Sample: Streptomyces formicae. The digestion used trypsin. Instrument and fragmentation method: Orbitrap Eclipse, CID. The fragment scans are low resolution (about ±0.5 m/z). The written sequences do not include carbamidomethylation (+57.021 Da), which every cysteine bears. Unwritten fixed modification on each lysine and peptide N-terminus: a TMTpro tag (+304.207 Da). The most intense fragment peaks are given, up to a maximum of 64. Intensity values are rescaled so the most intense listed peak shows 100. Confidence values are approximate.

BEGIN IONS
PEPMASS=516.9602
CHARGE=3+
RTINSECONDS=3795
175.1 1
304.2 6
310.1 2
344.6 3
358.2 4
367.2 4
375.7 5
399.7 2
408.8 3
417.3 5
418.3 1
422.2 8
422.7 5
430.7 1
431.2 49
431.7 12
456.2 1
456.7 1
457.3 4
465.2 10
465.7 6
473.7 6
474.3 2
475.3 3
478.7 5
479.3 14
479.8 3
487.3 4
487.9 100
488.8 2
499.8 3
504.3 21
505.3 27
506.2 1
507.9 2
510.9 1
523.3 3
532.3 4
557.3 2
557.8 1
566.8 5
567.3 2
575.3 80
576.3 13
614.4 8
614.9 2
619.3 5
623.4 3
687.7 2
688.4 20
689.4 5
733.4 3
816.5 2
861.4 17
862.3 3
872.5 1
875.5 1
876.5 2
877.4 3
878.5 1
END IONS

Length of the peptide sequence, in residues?
12 residues long.

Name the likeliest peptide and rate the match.
1. GLGSNQIASLER (very high, 99%)

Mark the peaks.
304.2 y2 | 417.3 y3 | 504.3 y4 | 575.3 y5 | 688.4 y6 | 816.5 y7 | 408.8 y7^2 | 465.7 y8^2 | 475.3 b2 | 532.3 b3 | 619.3 b4 | 733.4 b5 | 861.4 b6 | 431.2 b6^2 | 487.9 b7^2 | 523.3 b8^2 | 566.8 b9^2 | 623.4 b10^2 | 487.3 y4-NH3 | 557.3 y5-H2O | 422.2 b6-H2O^2 | 478.7 b7-H2O^2 | 614.4 b10-H2O^2 | 418.3 y3+i | 576.3 y5+i | 689.4 y6+i | 862.3 b6+i

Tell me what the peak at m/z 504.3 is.
The peak at m/z 504.3 is y4: the last 4 residues (SLER), charge 1+.

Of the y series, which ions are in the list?
y2, y3, y4, y5, y6, y7 and y8.